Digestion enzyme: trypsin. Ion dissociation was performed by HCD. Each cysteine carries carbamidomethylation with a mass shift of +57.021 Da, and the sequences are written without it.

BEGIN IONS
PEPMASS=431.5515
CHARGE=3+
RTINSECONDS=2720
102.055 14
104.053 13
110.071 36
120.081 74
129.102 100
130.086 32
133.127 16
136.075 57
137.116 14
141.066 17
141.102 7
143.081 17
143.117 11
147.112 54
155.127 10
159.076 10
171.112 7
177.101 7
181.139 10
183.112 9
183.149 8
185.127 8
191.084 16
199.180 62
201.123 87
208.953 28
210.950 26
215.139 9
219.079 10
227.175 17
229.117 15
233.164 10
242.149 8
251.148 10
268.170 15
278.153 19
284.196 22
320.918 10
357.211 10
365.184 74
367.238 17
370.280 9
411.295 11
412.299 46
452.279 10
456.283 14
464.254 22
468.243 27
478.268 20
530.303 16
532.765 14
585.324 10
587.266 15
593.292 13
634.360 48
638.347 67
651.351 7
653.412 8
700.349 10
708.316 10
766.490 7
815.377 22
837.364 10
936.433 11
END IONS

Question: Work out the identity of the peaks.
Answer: 129.10: y1-H2O | 201.12: a2 | 365.18: y3 | 147.11: y1 | 130.09: y1-NH3 | 815.38: b7 | 478.27: y4 | 278.15: y2 | 229.12: b2 | 532.77: y9++ | 456.28: b4 | 102.06: E immonium | 104.05: M immonium | 593.29: y5 | 936.43: y8 | 708.32: y6 | 700.35: b6 | 837.36: y7 | 585.32: b5 | 357.21: b3

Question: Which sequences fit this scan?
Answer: DLKVEDDISMK [99%]

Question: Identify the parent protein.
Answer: Protein TASOR 2 (TASOR2, Q5VWN6), residues 166 to 176.

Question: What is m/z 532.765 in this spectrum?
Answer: Ion y9++ is the peak at m/z 532.765: the last 9 residues (KVEDDISMK), charge 2+.